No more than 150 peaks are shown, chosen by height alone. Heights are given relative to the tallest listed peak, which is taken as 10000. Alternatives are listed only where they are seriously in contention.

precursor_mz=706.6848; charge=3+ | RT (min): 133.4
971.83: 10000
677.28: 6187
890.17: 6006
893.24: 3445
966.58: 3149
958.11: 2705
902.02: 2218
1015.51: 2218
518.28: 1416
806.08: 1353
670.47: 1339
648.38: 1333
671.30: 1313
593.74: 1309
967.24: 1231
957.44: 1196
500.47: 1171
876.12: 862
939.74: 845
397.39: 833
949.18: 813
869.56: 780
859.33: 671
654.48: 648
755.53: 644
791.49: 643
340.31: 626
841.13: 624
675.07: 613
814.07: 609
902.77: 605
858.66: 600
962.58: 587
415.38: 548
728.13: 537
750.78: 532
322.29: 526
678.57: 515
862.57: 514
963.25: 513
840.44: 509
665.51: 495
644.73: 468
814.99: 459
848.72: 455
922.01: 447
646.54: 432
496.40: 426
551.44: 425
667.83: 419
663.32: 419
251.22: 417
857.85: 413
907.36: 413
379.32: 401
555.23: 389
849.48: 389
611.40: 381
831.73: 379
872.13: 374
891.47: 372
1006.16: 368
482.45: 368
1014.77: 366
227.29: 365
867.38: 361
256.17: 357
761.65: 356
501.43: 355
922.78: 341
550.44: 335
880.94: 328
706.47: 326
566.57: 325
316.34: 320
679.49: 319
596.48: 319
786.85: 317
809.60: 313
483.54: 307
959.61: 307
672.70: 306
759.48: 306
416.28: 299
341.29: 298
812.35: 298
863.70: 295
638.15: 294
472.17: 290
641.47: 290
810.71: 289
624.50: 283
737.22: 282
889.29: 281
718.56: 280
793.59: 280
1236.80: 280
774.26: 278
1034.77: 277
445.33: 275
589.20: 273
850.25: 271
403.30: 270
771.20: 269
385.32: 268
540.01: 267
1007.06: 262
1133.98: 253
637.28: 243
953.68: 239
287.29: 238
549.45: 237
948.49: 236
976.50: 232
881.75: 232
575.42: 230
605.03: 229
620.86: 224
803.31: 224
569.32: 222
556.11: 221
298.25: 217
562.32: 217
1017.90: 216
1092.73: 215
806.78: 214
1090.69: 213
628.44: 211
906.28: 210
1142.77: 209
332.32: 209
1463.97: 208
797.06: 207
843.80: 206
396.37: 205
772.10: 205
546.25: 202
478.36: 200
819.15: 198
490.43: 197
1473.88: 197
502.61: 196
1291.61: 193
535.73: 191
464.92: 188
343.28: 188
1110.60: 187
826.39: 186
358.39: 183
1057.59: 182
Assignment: DAESSGVFGFLQALEKVYSA (prob. 0.99)
Formula: C96H144N22O32; Theoretical neutral mass: 2117.0317 Da; Error: +0.4 ppm; Matched intensity: 30%; From protein: Putative alpha,alpha-trehalose-phosphate synthase [UDP-forming] 106 kDa subunit (SPAC2E11.16c, O14081); Species: Schizosaccharomyces pombe; Order taken from the database: D1-A2, S4-F8, G9-L11, Q12-V17, S19-A20
Ions assigned: 902.02 (y17++), 966.58 (y18++), 397.39 (b8++), 1110.60 (b11), 890.17 (b17++), 971.83 (b18++), 806.08 (y15-H2O++), 893.24 (y17-H2O++), 957.44 (y18-H2O++)

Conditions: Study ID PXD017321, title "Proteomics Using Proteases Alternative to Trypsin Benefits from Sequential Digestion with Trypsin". The sample is from Schizosaccharomyces pombe OY26. The sample: strain: oy26; material: whole cell lysate; extract: in-gel digest with AspN. Proteins were digested with Asp-N. Mass spectrometer: LTQ Orbitrap Elite. Fragmentation method: CID. Fragment masses are of low resolution, good to about 0.5 m/z.